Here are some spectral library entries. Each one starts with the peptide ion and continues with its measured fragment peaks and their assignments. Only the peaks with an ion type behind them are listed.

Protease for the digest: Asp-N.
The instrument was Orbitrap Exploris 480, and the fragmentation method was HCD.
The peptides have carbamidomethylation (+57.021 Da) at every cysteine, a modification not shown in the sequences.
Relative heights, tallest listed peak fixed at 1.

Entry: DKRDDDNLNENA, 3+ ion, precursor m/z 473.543
972.439 (0.34) b8+;
944.442 (0.21) a8+;
859.352 (0.81) b7+;
842.332 (0.34) b7-NH3+;
745.316 (0.29) b6+;
727.305 (0.32) b6-H2O+;
630.287 (0.26) b5+;
599.757 (0.21) b10-NH3++;
543.747 (0.33) b9++;
486.722 (0.71) b8++;
478.211 (0.43) b8-NH3++;
477.719 (0.24) b8-H2O++;
430.182 (1.00) b7++;
421.667 (0.75) b7-NH3++;
244.093 (0.26) int(NE);
226.083 (0.25) int(NE-H2O);
204.098 (0.21) y2+;
187.072 (0.23) y2-NH3+
P(correct): 99%

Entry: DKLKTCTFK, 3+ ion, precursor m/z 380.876
784.405 (0.08) y6+;
656.308 (0.22) y5+;
638.298 (0.05) y5-H2O+;
555.262 (0.06) y4+;
513.298 (0.03) y8++;
449.247 (0.15) y7++;
440.242 (0.06) y7-H2O++;
395.230 (0.06) y3+;
392.703 (0.09) y6++;
384.192 (0.04) y6-NH3++;
375.533 (0.04) p-NH3+++ isotope;
375.203 (0.04) p-NH3+++;
374.872 (0.03) p-H2O+++;
363.133 (0.03) int(TCT);
342.534 (0.04) y8+++;
294.182 (0.04) y2+;
285.167 (0.03) b5-NH3++;
244.130 (0.04) b2+;
227.103 (0.02) b2-NH3+;
226.118 (0.09) b2-H2O+;
147.113 (0.13) y1+;
133.043 (0.12) immonium C(cam);
130.087 (0.14) y1-NH3+;
129.102 (1.00) y1-H2O+;
120.081 (0.16) immonium F
P(correct): 99%

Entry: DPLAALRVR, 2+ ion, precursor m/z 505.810
798.531 (0.03) y7+;
781.506 (0.04) y7-NH3+;
737.434 (0.01) b7+;
685.448 (0.08) y6+;
668.422 (0.09) y6-NH3+;
622.404 (0.01) int(PLAALR);
614.410 (0.03) y5+;
597.383 (0.05) y5-NH3+;
543.372 (0.01) y4+;
526.347 (0.02) y4-NH3+;
496.804 (0.03) p-H2O++;
448.296 (1.00) y8++;
439.783 (0.03) y8-NH3++;
399.769 (0.02) y7++;
397.208 (0.02) b4+;
343.227 (0.02) y6++;
326.171 (0.03) b3+;
213.087 (0.04) b2+;
211.144 (0.03) int(PL);
185.092 (0.05) a2+;
183.149 (0.05) int(PL-CO);
175.119 (0.06) y1+
P(correct): 99%

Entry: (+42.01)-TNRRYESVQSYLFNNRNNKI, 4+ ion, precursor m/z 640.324
1019.541 (0.15) y8+;
1002.522 (0.12) y8-NH3+;
900.938 (0.13) b14++;
872.469 (0.18) y7+;
855.443 (0.09) y7-NH3+;
843.915 (0.12) b13++;
810.069 (0.66) b19+++ isotope;
809.737 (0.35) b19+++;
770.885 (0.62) b12++ isotope;
770.383 (0.51) b12++;
767.039 (0.37) b18+++;
729.023 (0.22) b17+++;
713.840 (1.00) b11++;
704.836 (0.08) b11-H2O++;
636.573 (0.46) p-NH3++++ 2nd isotope;
636.321 (0.55) p-NH3++++ isotope;
636.073 (0.27) p-NH3++++;
632.309 (0.95) b10++;
623.302 (0.29) b10-H2O++;
588.790 (0.27) b9++;
524.764 (0.18) b8++;
431.713 (0.18) b6++;
260.197 (0.08) y2+;
136.076 (0.84) immonium Y;
132.102 (0.11) y1+;
120.081 (0.62) immonium F
P(correct): 99%